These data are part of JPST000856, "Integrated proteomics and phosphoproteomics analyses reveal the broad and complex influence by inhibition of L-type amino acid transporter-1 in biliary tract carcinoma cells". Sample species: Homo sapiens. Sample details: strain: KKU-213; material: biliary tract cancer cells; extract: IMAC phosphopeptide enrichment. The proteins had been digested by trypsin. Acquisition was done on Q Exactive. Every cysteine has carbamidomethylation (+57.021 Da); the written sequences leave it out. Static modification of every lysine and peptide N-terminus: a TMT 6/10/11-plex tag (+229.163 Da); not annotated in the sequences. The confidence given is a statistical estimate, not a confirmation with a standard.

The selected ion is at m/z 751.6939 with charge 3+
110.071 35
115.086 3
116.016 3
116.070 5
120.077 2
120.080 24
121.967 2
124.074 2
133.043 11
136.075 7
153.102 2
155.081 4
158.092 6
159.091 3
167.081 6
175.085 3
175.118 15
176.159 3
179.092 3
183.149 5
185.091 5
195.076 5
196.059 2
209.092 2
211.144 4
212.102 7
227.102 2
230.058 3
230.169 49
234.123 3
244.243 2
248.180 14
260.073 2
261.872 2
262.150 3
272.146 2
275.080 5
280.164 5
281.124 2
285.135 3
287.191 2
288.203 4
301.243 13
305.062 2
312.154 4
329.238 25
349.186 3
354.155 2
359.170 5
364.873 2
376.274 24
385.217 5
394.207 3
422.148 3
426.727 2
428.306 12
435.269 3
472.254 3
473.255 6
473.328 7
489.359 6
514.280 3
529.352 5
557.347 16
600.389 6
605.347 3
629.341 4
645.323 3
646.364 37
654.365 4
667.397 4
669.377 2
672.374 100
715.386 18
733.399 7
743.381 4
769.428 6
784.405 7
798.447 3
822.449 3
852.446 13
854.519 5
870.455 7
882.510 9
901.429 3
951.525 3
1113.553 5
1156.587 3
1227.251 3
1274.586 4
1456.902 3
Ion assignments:
175.12,y1
288.20,y2
435.27,y3
646.36,y5
329.24,b1
428.31,b2
557.35,b3
672.37,b4
769.43,b5
882.51,b6
1156.59,b8
158.09,y1-NH3
629.34,y5-NH3
715.39,y6-H3PO4
852.45,y7-H3PO4
426.73,y7-H3PO4²⁺
1113.55,y9-H3PO4
654.37,b4-H2O
301.24,a1
529.35,a3
854.52,a6
183.15,PL-CO internal
211.14,PL internal
212.10,PN internal
275.08,CN internal
285.14,FH internal
305.06,HS[Phospho] internal
359.17,PNF internal
422.15,CNF internal
472.25,PNFL internal
110.07,imm H
120.08,imm F
133.04,imm C(cam)
230.17,intact tag
Candidate: VVEDPLCNFHS[Phospho]PNFLR
Estimated confidence: 99%
Next best: none close
Chemical formula: C95[13C]4H151N25[15N]O30PS | Theoretical neutral mass: 2252.0652 Da | Matched intensity: 66% | Bonds covered: 11 of 15 | Species: Homo sapiens